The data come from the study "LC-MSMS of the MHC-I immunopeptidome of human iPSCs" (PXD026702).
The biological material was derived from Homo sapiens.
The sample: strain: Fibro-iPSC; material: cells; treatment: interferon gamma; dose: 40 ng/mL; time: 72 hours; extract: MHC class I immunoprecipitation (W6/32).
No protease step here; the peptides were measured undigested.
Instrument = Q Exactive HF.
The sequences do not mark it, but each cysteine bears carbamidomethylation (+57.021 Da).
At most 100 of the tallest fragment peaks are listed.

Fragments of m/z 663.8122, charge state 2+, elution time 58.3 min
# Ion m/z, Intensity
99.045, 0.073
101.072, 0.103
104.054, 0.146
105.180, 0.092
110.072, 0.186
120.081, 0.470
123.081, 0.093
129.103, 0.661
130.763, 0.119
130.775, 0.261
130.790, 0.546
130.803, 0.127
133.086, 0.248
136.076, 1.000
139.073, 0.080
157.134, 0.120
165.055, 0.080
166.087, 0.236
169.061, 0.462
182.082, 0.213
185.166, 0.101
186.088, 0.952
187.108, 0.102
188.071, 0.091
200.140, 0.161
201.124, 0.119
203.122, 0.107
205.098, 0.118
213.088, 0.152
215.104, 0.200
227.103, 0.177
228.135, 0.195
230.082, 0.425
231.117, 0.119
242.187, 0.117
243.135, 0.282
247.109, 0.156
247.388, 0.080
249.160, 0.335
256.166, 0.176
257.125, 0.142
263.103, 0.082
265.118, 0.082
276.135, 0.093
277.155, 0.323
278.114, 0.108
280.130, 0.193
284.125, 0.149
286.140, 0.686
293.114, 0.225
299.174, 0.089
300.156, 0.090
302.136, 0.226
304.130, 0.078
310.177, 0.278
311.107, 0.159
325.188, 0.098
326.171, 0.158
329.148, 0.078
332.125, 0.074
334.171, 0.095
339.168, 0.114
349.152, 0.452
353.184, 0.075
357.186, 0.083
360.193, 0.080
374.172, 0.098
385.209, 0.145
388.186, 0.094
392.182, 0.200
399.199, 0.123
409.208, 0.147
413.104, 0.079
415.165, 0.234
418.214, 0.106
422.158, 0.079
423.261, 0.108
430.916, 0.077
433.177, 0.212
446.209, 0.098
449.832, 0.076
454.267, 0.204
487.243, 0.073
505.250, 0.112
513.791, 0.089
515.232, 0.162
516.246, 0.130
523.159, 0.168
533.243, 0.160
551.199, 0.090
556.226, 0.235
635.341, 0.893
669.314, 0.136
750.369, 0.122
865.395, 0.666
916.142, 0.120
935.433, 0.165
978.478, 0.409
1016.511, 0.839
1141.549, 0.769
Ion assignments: 182.082 [y1], 310.177 [y2], 423.261 [y3], 635.341 [y5], 750.369 [y6], 865.395 [y7], 978.478 [y8], 1141.549 [y9], 186.088 [b2], 349.152 [b3], 169.061 [b2-NH3], 332.125 [b3-NH3], 326.171 [int. PDL], 392.182 [int. YLD], 454.267 [int. PDLK], 101.072 [immonium Q], 136.076 [immonium Y]
Potential peptides:
1. GQYLDDPDLKY	very high
Modifications: none; Calculated mass: 1325.6139 Da; Precursor mass error: -3.1 ppm; Matched intensity: 33%; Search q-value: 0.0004; From protein: DNA (cytosine-5)-methyltransferase 1 (DNMT1, P26358)